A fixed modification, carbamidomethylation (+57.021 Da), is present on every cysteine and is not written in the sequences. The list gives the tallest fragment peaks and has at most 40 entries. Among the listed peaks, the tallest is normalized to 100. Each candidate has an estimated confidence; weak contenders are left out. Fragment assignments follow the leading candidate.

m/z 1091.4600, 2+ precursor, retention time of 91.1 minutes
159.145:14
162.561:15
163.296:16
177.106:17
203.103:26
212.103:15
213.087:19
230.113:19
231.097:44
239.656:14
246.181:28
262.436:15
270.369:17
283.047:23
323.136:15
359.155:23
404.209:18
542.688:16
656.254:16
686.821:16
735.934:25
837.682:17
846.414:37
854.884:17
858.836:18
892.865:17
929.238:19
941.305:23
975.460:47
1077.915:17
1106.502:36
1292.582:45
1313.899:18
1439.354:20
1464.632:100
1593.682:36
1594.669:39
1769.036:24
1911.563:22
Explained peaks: [(246.181, "y2 +VK"), (846.414, "y7"), (975.460, "y8 +E"), (1106.502, "y9 +M"), (1292.582, "y10 +W"), (1464.632, "y12 +GD"), (1593.682, "y13 +E"), (231.097, "b2 +TE"), (359.155, "b3 +Q"), (213.087, "b2-H2O"), (203.103, "a2"), (212.103, "QT-H2O internal"), (230.113, "QT internal")]
Best candidate: TEQTEEGDWMEDEEQVVK
Conf.: near certain
Also possible: n/a
PTMs: none
Molecular formula: C90H136N22O39S
Calculated mass: 2180.9056 Da
Precursor error: -0.1 ppm
Share of listed intensity explained: 49%
Backbone bonds with an ion: 9 of 17
Precursor neutral mass: 2180.905 Da
Order not shown by the fragments: T1-E2, T4-E5, G7-D8, D12-V16, V17-K18

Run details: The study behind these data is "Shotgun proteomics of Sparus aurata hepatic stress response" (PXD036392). organism=Sparus aurata. Sample conditions: material: liver; trial: overcrowding; time: 54 days. The protease here was trypsin. Data acquired on Q Exactive.